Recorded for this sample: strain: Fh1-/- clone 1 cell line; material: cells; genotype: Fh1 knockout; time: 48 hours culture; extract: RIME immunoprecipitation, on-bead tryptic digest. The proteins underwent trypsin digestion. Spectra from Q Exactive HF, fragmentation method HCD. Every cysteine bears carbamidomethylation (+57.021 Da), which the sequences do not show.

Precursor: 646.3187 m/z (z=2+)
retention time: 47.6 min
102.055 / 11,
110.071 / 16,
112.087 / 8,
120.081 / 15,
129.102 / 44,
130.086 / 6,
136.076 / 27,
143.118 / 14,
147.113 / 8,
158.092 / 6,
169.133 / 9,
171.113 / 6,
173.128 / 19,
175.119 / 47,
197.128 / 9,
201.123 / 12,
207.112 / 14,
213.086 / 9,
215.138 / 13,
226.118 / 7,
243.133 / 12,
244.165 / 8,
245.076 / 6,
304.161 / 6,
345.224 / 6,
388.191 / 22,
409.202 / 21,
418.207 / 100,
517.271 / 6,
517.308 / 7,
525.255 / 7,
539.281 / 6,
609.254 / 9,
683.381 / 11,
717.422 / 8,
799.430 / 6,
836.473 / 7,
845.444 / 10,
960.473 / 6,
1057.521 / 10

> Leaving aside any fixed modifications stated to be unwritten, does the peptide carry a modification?
No, none.

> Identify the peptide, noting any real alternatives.
AYPDTNLLNDR
Certainty: 99%

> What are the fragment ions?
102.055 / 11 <?>,
110.071 / 16 <?>,
112.087 / 8 <imm(R-NH3)>,
120.081 / 15 <?>,
129.102 / 44 <?>,
130.086 / 6 <?>,
136.076 / 27 <imm(Y)>,
143.118 / 14 <?>,
147.113 / 8 <?>,
158.092 / 6 <y1-NH3>,
169.133 / 9 <?>,
171.113 / 6 <?>,
173.128 / 19 <?>,
175.119 / 47 <y1>,
197.128 / 9 <?>,
201.123 / 12 <?>,
207.112 / 14 <a2>,
213.086 / 9 <?>,
215.138 / 13 <?>,
226.118 / 7 <?>,
243.133 / 12 <?>,
244.165 / 8 <?>,
245.076 / 6 <?>,
304.161 / 6 <a3>,
345.224 / 6 <?>,
388.191 / 22 <?>,
409.202 / 21 <?>,
418.207 / 100 <?>,
517.271 / 6 <y4>,
517.308 / 7 <?>,
525.255 / 7 <?>,
539.281 / 6 <?>,
609.254 / 9 <?>,
683.381 / 11 <?>,
717.422 / 8 <?>,
799.430 / 6 <?>,
836.473 / 7 <?>,
845.444 / 10 <y7>,
960.473 / 6 <y8>,
1057.521 / 10 <y9>

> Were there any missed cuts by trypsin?
No missed cleavages.

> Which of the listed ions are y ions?
y1, y4, y7, y8 and y9.